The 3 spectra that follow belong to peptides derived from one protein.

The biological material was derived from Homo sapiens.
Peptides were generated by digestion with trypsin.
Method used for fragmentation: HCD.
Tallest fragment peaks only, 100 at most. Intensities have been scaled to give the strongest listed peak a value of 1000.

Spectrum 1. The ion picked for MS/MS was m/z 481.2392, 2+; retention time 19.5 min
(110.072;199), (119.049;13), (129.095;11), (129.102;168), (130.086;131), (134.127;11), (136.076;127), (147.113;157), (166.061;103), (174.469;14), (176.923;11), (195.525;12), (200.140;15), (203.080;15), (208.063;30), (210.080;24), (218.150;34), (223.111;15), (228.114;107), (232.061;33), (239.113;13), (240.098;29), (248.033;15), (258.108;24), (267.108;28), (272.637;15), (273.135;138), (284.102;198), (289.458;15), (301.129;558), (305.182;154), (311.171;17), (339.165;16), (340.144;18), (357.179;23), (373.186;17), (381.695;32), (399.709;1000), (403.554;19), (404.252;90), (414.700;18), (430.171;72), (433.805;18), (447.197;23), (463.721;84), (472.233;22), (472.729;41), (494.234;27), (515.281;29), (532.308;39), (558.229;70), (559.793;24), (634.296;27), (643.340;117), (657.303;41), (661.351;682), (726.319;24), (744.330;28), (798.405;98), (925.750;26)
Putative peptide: YHEQVSAK (very strong, 99%)
Assignments:
H immonium 110.072
y1-H2O 129.102
y1-NH3 130.086
Y immonium 136.076
y1 147.113
y2-H2O 200.140
y2 218.150
int(HE-CO) 239.113
int(EQ-H2O) 240.098
int(EQ) 258.108
int(HE) 267.108
a2 273.135
b2 301.129
y3 305.182
int(EQV-H2O) 339.165
int(EQV) 357.179
y7++ 399.709
y4 404.252
b3 430.171
parent-H2O++ 472.233
parent-NH3++ 472.729
int(HEQV) 494.234
y5-NH3 515.281
y5 532.308
b4 558.229
y6-H2O 643.340
b5 657.303
y6 661.351
b6-H2O 726.319
b6 744.330
y7 798.405

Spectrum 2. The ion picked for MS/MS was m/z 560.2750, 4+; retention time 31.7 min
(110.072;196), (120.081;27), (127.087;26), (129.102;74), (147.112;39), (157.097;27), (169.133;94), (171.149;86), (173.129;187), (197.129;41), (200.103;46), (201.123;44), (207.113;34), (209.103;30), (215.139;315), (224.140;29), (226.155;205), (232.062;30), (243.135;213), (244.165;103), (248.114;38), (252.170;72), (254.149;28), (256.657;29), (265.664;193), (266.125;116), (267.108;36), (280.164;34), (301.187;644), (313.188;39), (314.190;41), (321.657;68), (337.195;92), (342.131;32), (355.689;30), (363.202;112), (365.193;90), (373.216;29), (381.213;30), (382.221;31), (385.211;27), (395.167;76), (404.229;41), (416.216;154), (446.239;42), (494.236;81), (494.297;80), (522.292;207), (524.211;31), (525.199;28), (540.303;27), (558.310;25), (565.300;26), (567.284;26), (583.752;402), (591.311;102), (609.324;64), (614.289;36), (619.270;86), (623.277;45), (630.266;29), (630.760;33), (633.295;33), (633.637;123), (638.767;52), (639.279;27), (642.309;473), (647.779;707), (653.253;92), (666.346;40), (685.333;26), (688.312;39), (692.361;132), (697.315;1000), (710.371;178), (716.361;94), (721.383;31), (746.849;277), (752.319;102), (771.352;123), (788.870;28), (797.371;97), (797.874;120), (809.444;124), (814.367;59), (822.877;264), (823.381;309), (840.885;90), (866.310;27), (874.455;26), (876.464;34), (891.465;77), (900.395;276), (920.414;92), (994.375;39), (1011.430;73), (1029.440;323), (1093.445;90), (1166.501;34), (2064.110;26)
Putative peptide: LETTISTVVGAHEEEPEDGPK (very strong, 99%)
Assignments:
H immonium 110.072
y1-H2O 129.102
y1 147.112
int(VG) 157.097
int(IS-CO) 173.129
int(IS) 201.123
int(AH) 209.103
a2 215.139
y2-H2O 226.155
b2 243.135
y2 244.165
int(GAH) 266.125
int(HE) 267.108
y3 301.187
y6++ 321.657
int(PED) 342.131
int(VGAH) 365.193
int(GAHE) 395.167
y4 416.216
b5-H2O 540.303
b5 558.310
y10++ 583.752
y11++ 619.270
y12-H2O++ 638.767
y6 642.309
y12++ 647.779
y13-H2O++ 688.312
y13++ 697.315
y14++ 746.849
y7 771.352
y15-NH3++ 788.870
y15++ 797.371
y15++ isotope 797.874
y16++ 840.885
y8 900.395
y9-H2O 1011.430
y9 1029.440
y10 1166.501

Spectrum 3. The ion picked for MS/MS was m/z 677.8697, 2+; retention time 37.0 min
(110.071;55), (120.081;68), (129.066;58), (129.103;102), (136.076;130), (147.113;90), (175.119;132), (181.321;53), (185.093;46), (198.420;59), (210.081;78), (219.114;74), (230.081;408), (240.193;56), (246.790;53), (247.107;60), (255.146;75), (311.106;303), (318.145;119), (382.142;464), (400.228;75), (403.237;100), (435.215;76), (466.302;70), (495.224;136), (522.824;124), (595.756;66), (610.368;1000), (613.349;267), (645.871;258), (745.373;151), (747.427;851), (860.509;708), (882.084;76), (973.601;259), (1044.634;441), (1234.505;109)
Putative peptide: YM(ox)AIIHPLQPR (very strong, 99%)
Assignments:
H immonium 110.071
Y immonium 136.076
y1 175.119
b2-CH4SO 247.107
y2-NH3 255.146
b2 311.106
b3-CH4SO 318.145
b3 382.142
y3 400.228
b4 495.224
y9++ 522.824
y5 610.368
parent-CH4SO++ 645.871
b6 745.373
y6 747.427
y7 860.509
y8 973.601
y9 1044.634

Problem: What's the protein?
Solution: Substance-P receptor (TACR1, P25103).

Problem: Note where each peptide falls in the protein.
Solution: YMAIIHPLQPR (131-141), YHEQVSAK (236-243), LETTISTVVGAHEEEPEDGPK (354-374).

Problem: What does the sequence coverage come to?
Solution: 40 of its 407 residues (10%).